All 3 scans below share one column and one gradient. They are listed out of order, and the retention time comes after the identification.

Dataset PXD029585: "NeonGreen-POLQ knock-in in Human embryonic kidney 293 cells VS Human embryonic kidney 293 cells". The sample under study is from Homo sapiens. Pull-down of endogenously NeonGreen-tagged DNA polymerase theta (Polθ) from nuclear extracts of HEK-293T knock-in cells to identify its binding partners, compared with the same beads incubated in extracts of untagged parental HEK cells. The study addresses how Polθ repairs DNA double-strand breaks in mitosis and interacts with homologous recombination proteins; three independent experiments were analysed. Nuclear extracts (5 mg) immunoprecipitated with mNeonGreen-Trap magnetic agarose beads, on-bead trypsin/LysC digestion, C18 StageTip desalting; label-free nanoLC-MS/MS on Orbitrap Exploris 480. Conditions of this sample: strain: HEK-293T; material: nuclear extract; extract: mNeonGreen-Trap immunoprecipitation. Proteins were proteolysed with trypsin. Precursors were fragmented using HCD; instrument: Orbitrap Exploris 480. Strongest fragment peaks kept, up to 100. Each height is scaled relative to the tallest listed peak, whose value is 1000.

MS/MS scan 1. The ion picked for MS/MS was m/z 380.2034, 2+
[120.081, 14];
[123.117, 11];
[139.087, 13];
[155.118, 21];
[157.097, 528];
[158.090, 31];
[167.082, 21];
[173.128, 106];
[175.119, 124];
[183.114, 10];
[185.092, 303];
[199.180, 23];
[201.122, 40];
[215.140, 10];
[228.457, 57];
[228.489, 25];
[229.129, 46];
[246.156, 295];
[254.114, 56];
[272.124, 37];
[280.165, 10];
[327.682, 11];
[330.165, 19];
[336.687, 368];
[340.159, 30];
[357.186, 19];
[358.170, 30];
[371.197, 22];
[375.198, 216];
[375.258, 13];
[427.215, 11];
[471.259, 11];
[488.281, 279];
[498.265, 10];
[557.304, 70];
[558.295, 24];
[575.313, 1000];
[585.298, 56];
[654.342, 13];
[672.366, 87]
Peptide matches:
1. SPSLEAR	0.99
Peak annotations: 157.097 a2 | 158.090 y1-NH3 | 167.082 b2-H2O | 173.128 int(SL-CO) | 175.119 y1 | 183.114 int(SL-H2O) | 185.092 b2 | 201.122 int(SL) | 229.129 y2-NH3 | 246.156 y2 | 254.114 b3-H2O | 272.124 b3 | 327.682 y6-H2O^2 | 330.165 int(SLE) | 336.687 y6^2 | 357.186 y3-H2O | 358.170 y3-NH3 | 371.197 p-H2O^2 | 375.198 y3 | 427.215 int(PSLE) | 471.259 y4-NH3 | 488.281 y4 | 557.304 y5-H2O | 575.313 y5 | 672.366 y6
RT (min): 65.5

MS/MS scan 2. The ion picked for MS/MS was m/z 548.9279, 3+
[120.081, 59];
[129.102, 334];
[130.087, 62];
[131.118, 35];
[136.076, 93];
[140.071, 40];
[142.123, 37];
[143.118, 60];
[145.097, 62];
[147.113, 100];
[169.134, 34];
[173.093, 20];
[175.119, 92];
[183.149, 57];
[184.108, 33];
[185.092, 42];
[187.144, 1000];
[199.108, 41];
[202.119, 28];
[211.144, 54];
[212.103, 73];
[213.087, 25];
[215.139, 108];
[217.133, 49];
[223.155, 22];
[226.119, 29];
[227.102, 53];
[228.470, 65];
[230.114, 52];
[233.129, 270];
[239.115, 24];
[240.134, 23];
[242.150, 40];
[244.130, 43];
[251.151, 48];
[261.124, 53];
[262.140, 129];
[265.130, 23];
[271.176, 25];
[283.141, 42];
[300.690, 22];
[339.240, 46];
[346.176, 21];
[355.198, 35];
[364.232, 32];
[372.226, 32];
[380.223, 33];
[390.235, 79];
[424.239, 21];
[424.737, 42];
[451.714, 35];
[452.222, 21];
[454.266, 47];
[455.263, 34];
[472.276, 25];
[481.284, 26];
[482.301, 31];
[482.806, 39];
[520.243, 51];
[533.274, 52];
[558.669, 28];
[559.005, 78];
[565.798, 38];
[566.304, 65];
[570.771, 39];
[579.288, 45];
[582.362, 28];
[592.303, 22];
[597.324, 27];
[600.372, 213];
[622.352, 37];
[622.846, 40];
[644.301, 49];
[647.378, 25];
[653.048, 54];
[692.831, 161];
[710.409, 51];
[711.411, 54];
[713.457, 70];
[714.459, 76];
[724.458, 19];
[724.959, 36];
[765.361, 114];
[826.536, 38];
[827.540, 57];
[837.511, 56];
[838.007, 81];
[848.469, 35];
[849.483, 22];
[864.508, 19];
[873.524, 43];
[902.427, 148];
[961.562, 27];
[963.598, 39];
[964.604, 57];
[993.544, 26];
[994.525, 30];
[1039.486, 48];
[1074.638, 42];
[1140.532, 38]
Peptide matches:
1. PYPFTHHWQFER	0.99
Peak annotations: 120.081 F immonium | 136.076 Y immonium | 175.119 y1 | 226.119 y3^2 | 233.129 a2 | 261.124 b2 | 346.176 int(PFT) | 451.714 y6^2 | 520.243 y7^2 | 570.771 y8^2 | 579.288 y4 | 644.301 y9^2 | 692.831 y10^2 | 765.361 y5 | 902.427 y6 | 1039.486 y7 | 1140.532 y8
RT (min): 61.3

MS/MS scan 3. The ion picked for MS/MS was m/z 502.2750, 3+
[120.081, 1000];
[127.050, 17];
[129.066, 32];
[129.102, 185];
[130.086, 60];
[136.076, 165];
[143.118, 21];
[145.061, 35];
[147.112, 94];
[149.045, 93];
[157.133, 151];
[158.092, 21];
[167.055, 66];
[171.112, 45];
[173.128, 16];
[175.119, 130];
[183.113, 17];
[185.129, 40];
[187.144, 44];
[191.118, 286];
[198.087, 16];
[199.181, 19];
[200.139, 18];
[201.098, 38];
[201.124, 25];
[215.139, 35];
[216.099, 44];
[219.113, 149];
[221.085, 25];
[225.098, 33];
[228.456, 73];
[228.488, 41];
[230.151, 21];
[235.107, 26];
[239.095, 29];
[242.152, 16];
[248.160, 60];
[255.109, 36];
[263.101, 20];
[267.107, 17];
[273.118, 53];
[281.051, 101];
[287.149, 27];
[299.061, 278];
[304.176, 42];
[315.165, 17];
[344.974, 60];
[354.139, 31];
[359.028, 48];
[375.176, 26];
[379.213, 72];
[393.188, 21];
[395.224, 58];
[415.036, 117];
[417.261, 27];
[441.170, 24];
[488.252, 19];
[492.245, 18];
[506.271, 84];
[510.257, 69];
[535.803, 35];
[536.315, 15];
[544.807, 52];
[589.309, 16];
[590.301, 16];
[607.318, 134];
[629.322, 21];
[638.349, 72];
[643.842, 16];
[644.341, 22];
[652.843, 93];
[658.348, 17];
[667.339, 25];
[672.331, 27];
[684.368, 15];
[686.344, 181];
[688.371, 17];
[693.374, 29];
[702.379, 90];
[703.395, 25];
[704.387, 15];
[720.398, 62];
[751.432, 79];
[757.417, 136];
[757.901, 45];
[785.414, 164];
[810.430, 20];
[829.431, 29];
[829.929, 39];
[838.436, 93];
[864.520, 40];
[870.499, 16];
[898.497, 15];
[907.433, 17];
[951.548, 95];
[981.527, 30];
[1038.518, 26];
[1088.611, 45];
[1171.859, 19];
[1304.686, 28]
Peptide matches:
1. ITREEGVLTLW(+31.99)R	0.90
Peak annotations: 158.092 y1-NH3 | 175.119 y1 | 187.144 a2 | 215.139 b2 | 315.165 b5^2 | 375.176 y2-H2O | 393.188 y2 | 506.271 y3 | 589.309 y4-H2O | 607.318 y4 | 629.322 b5 | 658.348 a6 | 686.344 b6 | 720.398 y5 | 757.417 a7 | 785.414 b7 | 870.499 a8 | 898.497 b8 | 981.527 b9-H2O
RT (min): 60.3